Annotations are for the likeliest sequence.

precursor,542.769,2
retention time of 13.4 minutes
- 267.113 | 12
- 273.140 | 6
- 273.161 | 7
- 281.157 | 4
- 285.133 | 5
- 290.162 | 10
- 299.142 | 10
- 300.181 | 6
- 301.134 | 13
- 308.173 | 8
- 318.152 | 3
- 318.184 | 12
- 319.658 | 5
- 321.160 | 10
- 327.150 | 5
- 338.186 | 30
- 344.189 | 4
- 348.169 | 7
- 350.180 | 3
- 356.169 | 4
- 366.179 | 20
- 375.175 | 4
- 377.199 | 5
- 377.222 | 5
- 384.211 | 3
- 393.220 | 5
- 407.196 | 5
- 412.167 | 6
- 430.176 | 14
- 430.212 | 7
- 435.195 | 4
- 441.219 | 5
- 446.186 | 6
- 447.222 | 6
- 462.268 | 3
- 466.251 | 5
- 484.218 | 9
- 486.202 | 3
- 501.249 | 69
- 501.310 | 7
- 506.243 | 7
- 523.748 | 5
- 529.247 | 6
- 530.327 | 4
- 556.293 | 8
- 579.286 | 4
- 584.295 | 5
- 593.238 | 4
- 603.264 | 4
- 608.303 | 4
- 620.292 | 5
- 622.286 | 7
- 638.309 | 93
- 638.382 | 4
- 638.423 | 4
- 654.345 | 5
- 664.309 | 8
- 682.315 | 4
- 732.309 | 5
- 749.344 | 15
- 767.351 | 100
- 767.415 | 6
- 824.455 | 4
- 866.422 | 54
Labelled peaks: y5 767.351, y4 638.309, y3 501.249, y6 866.422, y2 338.186, internal VEH 366.179, y5-H2O 749.344, internal EHY 430.176, internal HY 301.134, b3 318.184, y2-NH3 321.160, y3-NH3 484.218, internal VEH-H2O 348.169, internal EHY-H2O 412.167, internal VEHY 529.247, b4 447.222, y4²⁺ 319.658, internal EHYY 593.238, y5-H2O²⁺ 375.175
Match: AFVEHYYR
P(correct): 99%
PTMs: none | Calculated monoisotopic mass: 1083.5138 Da | Matched intensity: 66% | Bonds covered: 5 of 7 | Protein: NTF2 domain-containing protein (LOC123399782, A0A8I6Y060) | Location: 9-16 | Organism: Hordeum vulgare | Order not fixed by the main ion series: A1-F2, Y7-R8

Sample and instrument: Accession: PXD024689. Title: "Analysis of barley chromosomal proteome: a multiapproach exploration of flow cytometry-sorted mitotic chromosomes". This sample is of Hordeum vulgare origin. Conditions of this sample: strain: Morex. Digest: trypsin. MS instrument: maXis.